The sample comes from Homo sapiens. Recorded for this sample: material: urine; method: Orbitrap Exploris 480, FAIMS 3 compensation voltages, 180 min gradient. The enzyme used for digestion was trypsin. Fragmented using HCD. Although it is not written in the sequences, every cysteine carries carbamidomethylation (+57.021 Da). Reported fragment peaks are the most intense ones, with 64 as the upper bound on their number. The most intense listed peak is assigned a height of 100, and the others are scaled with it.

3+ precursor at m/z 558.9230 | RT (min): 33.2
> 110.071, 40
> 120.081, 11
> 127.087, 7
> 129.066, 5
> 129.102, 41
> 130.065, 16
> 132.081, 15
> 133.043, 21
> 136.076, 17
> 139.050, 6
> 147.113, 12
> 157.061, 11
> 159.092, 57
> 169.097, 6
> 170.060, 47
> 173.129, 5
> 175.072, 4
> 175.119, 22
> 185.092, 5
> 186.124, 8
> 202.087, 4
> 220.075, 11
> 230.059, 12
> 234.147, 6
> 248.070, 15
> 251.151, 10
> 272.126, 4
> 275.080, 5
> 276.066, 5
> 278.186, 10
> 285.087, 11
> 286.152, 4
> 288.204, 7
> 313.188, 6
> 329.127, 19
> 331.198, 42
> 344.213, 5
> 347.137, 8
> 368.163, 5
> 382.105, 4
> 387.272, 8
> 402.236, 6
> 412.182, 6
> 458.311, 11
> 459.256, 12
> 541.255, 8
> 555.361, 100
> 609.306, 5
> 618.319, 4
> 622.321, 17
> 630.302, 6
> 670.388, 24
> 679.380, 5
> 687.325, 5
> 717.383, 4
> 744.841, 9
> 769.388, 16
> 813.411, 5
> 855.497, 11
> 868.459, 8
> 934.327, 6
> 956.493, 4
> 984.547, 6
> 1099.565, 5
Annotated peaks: 175.119: y1, 288.204: y2, 387.272: y3, 458.311: y4, 555.361: y5, 278.186: y5^2, 670.388: y6, 855.497: y8, 984.547: y9, 1099.565: y10, 630.302: y11^2, 687.325: y12^2, 744.841: y13^2, 133.043: imm C(cam), 159.092: imm W
Sequence: WDNCDEGKDPAVIR
Assignment confidence: 0.99
PTMs: only the fixed ones | Chemical formula: C70H107N21O25S | Calculated monoisotopic mass: 1673.7468 Da | Precursor error: +0.2 ppm | Share of listed intensity explained: 36% | Backbone bonds with an ion: 12 of 13 | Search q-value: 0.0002 | From protein: Ganglioside GM2 activator (GM2A, P17900) | Peptide ends: one end was not made by the enzyme | Order not fixed by the main ion series: G7-K8